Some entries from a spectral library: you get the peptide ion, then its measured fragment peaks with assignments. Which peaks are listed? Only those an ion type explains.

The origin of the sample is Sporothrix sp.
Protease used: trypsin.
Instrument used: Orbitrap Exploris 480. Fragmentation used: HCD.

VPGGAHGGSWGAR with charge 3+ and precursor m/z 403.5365
158.093,0.22 (y(1)-NH3)
159.092,0.12 (W immonium)
169.135,0.22 (a(2))
175.119,1.00 (y(1))
197.129,0.20 (b(2))
226.156,0.33 (a(3))
303.177,0.17 (y(3))
370.513,0.63 (y(12)+++)
414.198,0.56 (y(8)++)
478.230,0.19 (y(10)++)
489.256,0.12 (y(4))
506.740,0.85 (y(11)++)
555.264,0.45 (y(12)++)
576.298,0.17 (b(7))
633.321,0.25 (b(8))
690.331,0.86 (y(7))
827.399,0.23 (y(8))
Confidence in the match: very high, 99%

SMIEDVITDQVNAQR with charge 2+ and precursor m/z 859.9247
175.119,0.93 (y(1))
191.084,0.24 (a(2))
219.079,0.52 (b(2))
332.163,0.26 (b(3))
488.257,0.26 (y(4))
576.235,0.21 (b(5))
715.386,0.38 (y(6))
788.378,0.18 (b(7))
830.418,0.32 (y(7))
931.461,1.00 (y(8))
1044.547,0.93 (y(9))
1258.637,0.33 (y(11))
1387.681,0.44 (y(12))
Confidence in the match: very high, 99%

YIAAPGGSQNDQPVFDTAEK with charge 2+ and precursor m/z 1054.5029
120.080,0.07 (F immonium)
127.085,0.06 (internal-PG-CO)
129.103,0.16 (y(1)-H2O)
130.085,0.08 (y(1)-NH3)
136.076,0.40 (Y immonium)
147.112,0.14 (y(1))
155.081,0.07 (internal-PG)
185.127,0.05 (internal-IA)
212.102,0.08 (internal-PGG)
249.160,0.79 (a(2))
256.164,0.09 (internal-IAA)
258.143,0.08 (y(2)-H2O)
276.155,0.09 (y(2))
277.155,0.75 (b(2))
299.133,0.09 (internal-PGGS)
347.189,0.10 (y(3))
348.192,1.00 (b(3))
391.231,0.10 (a(4))
419.230,0.15 (b(4))
427.194,0.06 (internal-PGGSQ)
448.242,0.22 (y(4))
459.220,0.05 (internal-PVFD)
563.268,0.19 (y(5))
710.337,0.31 (y(6))
828.387,0.05 (b(9)-NH3)
836.369,0.08 (y(16)-H2O++)
836.879,0.17 (y(16)-NH3++)
845.389,0.98 (y(16)++)
880.905,0.17 (y(17)++)
906.456,0.80 (y(8))
1017.503,0.21 (y(9)-NH3)
1034.518,0.16 (y(9))
1132.520,0.04 (y(10)-NH3)
1149.541,0.12 (y(10))
1263.574,0.15 (y(11))
1478.653,0.07 (y(13))
1535.670,0.06 (y(14))
1592.697,0.08 (y(15))
1671.744,0.05 (y(16)-H2O)
1672.744,0.09 (y(16)-NH3)
1689.781,0.63 (y(16))
1760.821,0.05 (y(17))
Confidence in the match: very high, 99%

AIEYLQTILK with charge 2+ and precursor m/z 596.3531
129.102,0.32 (y(1)-H2O)
130.086,0.14 (y(1)-NH3)
136.076,0.35 (Y immonium)
147.113,0.22 (y(1))
157.134,1.00 (a(2))
185.129,0.32 (b(2))
260.198,0.09 (y(2))
325.189,0.06 (internal-LQT-H2O)
343.199,0.07 (internal-LQT)
405.213,0.06 (internal-YLQ)
506.260,0.07 (internal-YLQT)
602.386,0.07 (y(5))
715.477,0.13 (y(6))
878.538,0.17 (y(7))
1007.568,0.21 (y(8))
Confidence in the match: very high, 99%

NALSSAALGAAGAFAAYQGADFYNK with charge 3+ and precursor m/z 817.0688
120.081,1.00 (F immonium)
129.102,0.26 (y(1)-H2O)
130.087,0.10 (y(1)-NH3)
136.076,0.70 (Y immonium)
147.113,0.23 (y(1))
157.134,0.13 (internal-AL-CO)
158.092,0.33 (a(2))
185.129,0.11 (internal-AL)
186.088,0.39 (b(2))
200.104,0.07 (internal-GAA)
201.124,0.12 (internal-LS)
207.112,0.08 (internal-AY-CO)
212.103,0.12 (internal-SAA-H2O)
219.114,0.09 (internal-AF)
230.114,0.14 (internal-SAA)
235.107,0.08 (internal-AY)
242.150,0.12 (internal-ALG)
244.131,0.16 (y(2)-NH3)
257.125,0.08 (internal-QGA)
261.156,0.25 (y(2))
282.147,0.07 (b(3)-NH3)
290.150,0.08 (internal-AFA)
292.127,0.09 (internal-YQ)
299.172,0.37 (b(3))
386.207,0.09 (b(4))
424.219,0.16 (y(3))
544.276,0.06 (b(6))
571.289,0.23 (y(4))
598.283,0.11 (b(7)-NH3)
615.308,0.11 (b(7))
686.322,0.16 (y(5))
757.363,0.13 (y(6))
785.421,0.08 (b(9))
814.373,0.54 (y(7))
856.449,0.09 (b(10))
925.408,0.23 (y(8)-NH3)
942.436,0.17 (y(8))
984.514,0.10 (b(12))
1055.565,0.12 (b(13))
1105.497,0.33 (y(9))
1176.532,0.33 (y(10))
1247.562,0.21 (y(11))
1394.644,0.14 (y(12))
1522.713,0.07 (y(14))
1593.751,0.06 (y(15))
Confidence in the match: very high, 99%

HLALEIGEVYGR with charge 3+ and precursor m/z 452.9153
136.076,1.00 (Y immonium)
158.092,0.18 (y(1)-NH3)
175.119,0.87 (y(1))
223.154,0.11 (a(2))
232.140,0.19 (y(2))
251.150,0.37 (b(2))
304.175,0.11 (b(3)-H2O)
322.188,0.23 (b(3))
339.207,0.14 (b(6)++)
378.175,0.14 (y(3)-NH3)
395.203,0.52 (y(3))
435.271,0.24 (b(4))
494.278,0.52 (y(4))
564.316,0.71 (b(5))
623.311,0.22 (y(5))
680.345,0.50 (y(6))
Confidence in the match: very high, 99%